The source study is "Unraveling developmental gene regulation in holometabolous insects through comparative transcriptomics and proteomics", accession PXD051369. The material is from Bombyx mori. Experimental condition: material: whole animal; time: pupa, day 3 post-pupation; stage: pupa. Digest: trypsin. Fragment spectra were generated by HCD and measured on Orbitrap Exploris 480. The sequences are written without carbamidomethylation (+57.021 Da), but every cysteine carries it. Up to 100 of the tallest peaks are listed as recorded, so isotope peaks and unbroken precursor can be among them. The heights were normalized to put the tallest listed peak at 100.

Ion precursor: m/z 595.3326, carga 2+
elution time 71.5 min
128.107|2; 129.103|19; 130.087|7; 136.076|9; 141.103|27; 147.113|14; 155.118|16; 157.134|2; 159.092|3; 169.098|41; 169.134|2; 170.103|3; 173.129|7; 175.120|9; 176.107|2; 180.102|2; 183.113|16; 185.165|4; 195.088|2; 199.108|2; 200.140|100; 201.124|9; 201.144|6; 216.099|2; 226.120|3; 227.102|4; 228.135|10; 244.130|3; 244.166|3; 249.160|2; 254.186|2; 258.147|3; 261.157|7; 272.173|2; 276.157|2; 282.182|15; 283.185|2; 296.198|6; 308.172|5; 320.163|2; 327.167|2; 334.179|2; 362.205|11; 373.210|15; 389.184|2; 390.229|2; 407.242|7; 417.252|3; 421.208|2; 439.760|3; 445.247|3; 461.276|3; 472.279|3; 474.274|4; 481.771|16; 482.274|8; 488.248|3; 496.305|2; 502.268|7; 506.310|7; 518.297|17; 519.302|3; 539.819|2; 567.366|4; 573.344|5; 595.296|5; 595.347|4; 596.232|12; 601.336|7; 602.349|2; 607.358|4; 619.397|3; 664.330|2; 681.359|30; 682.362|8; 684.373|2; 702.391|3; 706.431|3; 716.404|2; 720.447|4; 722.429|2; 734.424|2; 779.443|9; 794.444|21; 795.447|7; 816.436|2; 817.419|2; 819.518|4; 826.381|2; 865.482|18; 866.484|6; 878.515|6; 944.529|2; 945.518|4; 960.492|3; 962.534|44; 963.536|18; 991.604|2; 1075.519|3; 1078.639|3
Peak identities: 129.103 = y1-18; 130.087 = y1-17; 136.076 = Y immonium; 141.103 = internal PA-28; 147.113 = y1; 169.098 = internal PA; 170.103 = internal PA+i; 173.129 = internal VT-28; 183.113 = internal VT-18; 200.140 = a2; 201.124 = internal VT; 201.144 = a2+i; 216.099 = internal TN; 228.135 = b2; 244.130 = y2-17; 258.147 = internal GVT; 261.157 = y2; 282.182 = internal IPA; 283.185 = internal IPA+i; 320.163 = internal YGV; 334.179 = internal IYG; 362.205 = y3; 421.208 = internal YGVT; 445.247 = internal PAIY; 461.276 = y4; 481.771 = y9^2; 482.274 = y9^2+i; 502.268 = internal PAIYG; 518.297 = y5; 519.302 = y5+i; 601.336 = internal PAIYGV; 664.330 = y6-17; 681.359 = y6; 682.362 = y6+i; 794.444 = y7; 795.447 = y7+i; 865.482 = y8; 866.484 = y8+i; 944.529 = y9-18; 962.534 = y9; 963.536 = y9+i
Best candidate: NIPAIYGVTNK
Probability correct: 0.99
Mass error: +0.3 ppm | Explained intensity: 70% | Backbone bonds with an ion: 9 of 10 | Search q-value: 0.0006